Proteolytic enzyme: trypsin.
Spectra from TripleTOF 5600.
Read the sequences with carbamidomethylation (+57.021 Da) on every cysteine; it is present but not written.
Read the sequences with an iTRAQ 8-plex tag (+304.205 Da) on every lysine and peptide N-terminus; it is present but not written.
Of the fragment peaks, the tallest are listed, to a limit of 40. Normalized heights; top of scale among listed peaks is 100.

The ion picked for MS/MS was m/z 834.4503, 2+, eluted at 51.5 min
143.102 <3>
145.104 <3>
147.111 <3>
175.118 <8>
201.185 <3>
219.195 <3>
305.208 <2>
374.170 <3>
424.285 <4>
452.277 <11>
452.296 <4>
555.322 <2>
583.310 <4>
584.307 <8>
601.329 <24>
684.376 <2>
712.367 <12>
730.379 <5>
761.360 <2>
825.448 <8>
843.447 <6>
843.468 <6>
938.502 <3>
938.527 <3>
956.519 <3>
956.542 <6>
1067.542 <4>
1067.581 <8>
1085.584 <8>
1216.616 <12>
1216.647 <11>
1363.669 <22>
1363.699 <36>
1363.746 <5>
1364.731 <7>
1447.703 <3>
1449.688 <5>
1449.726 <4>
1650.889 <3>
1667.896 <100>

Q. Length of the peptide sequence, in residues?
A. Length: 11 residues.

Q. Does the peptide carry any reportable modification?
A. Modifications to report: none.

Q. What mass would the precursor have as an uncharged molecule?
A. Result 1666.886 Da; calc: (m/z − 1.00728) × 2.

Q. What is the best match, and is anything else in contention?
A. FMELLEPLSER
Match probability: 0.99

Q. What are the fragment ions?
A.
m/z 175.118: y1
m/z 601.329: y5
m/z 730.379: y6
m/z 843.447: y7
m/z 956.542: y8
m/z 1085.584: y9
m/z 1216.616: y10
m/z 452.277: b1
m/z 583.310: b2
m/z 712.367: b3
m/z 825.448: b4
m/z 938.527: b5
m/z 1067.581: b6
m/z 1364.731: b9
m/z 374.170: y3-NH3
m/z 584.307: y5-NH3
m/z 424.285: a1
m/z 555.322: a2
m/z 684.376: a3
m/z 1667.896: prec

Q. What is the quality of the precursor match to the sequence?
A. By calculation the m/z is 834.4526, which means an error of -2.8 ppm.

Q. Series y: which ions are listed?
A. y1, y5, y6, y7, y8, y9 and y10.